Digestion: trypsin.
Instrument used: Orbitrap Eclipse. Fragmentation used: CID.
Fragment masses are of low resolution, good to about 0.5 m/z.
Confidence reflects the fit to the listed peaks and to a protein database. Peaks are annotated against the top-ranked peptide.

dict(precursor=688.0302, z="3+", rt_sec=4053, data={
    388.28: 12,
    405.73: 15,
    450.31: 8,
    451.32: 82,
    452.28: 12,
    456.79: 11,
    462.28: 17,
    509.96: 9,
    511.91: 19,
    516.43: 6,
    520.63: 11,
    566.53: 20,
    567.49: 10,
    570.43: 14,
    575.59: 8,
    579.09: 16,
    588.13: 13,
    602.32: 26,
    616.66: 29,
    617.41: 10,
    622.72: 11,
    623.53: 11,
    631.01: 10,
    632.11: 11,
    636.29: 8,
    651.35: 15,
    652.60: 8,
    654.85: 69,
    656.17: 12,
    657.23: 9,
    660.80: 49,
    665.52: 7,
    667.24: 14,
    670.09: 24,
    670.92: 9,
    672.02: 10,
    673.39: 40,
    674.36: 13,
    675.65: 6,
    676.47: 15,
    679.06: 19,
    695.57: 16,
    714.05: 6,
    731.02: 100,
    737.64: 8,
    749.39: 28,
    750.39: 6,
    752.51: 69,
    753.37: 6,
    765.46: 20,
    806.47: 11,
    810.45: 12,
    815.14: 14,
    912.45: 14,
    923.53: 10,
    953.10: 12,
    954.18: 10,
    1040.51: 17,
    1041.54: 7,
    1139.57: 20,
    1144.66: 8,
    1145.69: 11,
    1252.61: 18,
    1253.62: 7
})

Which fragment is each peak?
451.32 = y1+, 602.32 = y2+, 673.39 = y3+, 810.45 = y4+, 405.73 = y4++, 923.53 = y5+, 462.28 = y5++, 714.05 = y9++, 636.29 = b3+, 749.39 = b4+, 912.45 = b5+, 1040.51 = b6+, 1139.57 = b7+, 570.43 = b7++, 1252.61 = b8+, 695.57 = b9++, 731.02 = b10++, 806.47 = b11++, 511.91 = y6++ or b6-H2O++, 452.28 = y1+ isotope, 674.36 = y3+ isotope, 750.39 = b4+ isotope, 1041.54 = b6+ isotope, 1253.62 = b8+ isotope

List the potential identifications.
[TMTpro]-DSELYQVLHAC[Trioxidation]K[TMTpro]
Confidence: 0.90